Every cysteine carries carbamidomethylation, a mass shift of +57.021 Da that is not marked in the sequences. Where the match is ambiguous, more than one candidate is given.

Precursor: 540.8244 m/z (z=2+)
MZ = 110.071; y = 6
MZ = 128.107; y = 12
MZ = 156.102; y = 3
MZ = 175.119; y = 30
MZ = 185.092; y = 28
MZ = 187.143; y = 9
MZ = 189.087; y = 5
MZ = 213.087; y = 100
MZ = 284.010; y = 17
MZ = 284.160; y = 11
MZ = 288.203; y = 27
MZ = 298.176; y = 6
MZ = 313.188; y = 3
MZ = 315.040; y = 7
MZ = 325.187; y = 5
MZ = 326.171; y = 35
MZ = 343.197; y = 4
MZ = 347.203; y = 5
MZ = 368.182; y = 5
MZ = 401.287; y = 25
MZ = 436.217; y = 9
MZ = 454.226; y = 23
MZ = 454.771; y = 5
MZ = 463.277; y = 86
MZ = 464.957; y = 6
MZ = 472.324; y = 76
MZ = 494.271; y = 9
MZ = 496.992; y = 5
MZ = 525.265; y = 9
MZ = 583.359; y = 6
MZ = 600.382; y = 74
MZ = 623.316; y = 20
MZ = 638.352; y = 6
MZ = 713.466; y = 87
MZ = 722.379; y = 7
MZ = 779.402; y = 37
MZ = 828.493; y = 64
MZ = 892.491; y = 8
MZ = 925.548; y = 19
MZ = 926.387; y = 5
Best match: (ac)-LPDLQAILR, probability 99%
Mods: acetylation on the N-terminus; Formula: C49H85N13O14; Precursor mass error: +0.3 ppm; Bond coverage: 8 of 8; Protein: NCK-interacting protein with SH3 domain (NCKIPSD, Q9NZQ3); Position in protein: 680-688; Species: Homo sapiens; Neutral mass: 1079.634 Da
Fragment matches:
213.087: int. PD
713.466: y6
463.277: y8++
472.324: y4
600.382: y5
828.493: y7
326.171: int. PDL
175.119: y1
185.092: int. PD-CO
288.203: y2
401.287: y3
454.226: int. PDLQ
925.548: y8
128.107: a1
525.265: int. PDLQA
583.359: y5-NH3
638.352: int. PDLQAI
368.182: b3
156.102: b1
313.188: int. LQA

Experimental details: Species: Homo sapiens. Digestion was done with trypsin. The fragmentation method was HCD.